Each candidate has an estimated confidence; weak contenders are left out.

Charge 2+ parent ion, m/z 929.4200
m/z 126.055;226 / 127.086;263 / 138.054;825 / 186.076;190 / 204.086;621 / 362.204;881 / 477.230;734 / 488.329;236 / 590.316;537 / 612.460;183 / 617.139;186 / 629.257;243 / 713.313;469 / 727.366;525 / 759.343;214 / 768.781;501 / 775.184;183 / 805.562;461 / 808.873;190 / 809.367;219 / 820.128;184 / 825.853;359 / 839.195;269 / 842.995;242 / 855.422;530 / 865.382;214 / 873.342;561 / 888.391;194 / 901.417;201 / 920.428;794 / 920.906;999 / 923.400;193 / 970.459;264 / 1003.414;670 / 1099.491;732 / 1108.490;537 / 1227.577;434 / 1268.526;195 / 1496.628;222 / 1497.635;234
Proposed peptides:
1) GPSTC(+57.02)QKEN(+0.98)QHLDSQK | 98%
Formula: C74H120N24O30S
Calculated monoisotopic mass: 1856.8323 Da
Error: -3.7 ppm
Share of listed intensity explained: 54%
Backbone bonds with an ion: 9 of 15
Precursor neutral mass: 1856.825 Da
Order not fixed by the main ion series: G1-S3, T4-Q6, S14-K16
Fragment assignments:
362.20 → y3
477.23 → y4
590.32 → y5
727.37 → y6
855.42 → y7
970.46 → y8
1099.49 → y9
1227.58 → y10
808.87 → y13(2+)
759.34 → b7
888.39 → b8
1003.41 → b9
1268.53 → b11
1496.63 → b13
127.09 → a2
920.43 → prec-H2O(2+)
920.91 → prec-NH3(2+)
1497.64 → b13 13C

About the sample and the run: The biological material was derived from Homo sapiens. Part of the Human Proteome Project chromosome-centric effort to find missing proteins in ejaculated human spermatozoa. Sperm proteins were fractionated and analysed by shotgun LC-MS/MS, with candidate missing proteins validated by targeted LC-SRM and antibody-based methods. Fragmentation | HCD.